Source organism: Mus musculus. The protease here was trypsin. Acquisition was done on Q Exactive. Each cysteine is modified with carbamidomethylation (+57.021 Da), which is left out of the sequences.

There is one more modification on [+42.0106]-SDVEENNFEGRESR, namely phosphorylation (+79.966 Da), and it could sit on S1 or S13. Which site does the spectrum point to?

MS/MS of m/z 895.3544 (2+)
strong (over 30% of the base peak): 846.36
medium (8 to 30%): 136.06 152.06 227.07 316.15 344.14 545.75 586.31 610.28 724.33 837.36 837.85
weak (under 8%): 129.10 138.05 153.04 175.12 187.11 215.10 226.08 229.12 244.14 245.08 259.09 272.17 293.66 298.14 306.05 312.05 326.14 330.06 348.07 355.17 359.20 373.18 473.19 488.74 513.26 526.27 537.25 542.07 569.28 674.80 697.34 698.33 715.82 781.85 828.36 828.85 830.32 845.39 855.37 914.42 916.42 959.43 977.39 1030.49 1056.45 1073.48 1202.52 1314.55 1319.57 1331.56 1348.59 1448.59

Site = S13; peptide = [+42.0106]-SDVEENNFEGRES[+79.9663]R. For b3 at 344.14, b4 at 473.19 and b7 at 830.32, S13 gives a match and placement on S1 gives none.

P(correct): 99%
Identified fragments: {"846.36": "prec-H3PO4++", "724.33": "y12-H3PO4++", "344.14": "b3", "586.31": "y5-H3PO4", "545.75": "y9-H3PO4++", "227.07": "b2-H2O", "610.28": "y10-H3PO4++", "316.15": "a3", "175.12": "y1", "473.19": "b4", "373.18": "y3-H3PO4", "244.14": "y2-H3PO4", "674.80": "y11-H3PO4++", "229.12": "internal-VE", "781.85": "y13-H3PO4++", "830.32": "b7", "245.08": "b2", "259.09": "internal-EE", "187.11": "internal-DV-CO", "1319.57": "b11", "1348.59": "y11-H3PO4", "215.10": "internal-DV", "977.39": "b8", "326.14": "b3-H2O", "488.74": "y8-H3PO4++", "1448.59": "b12"}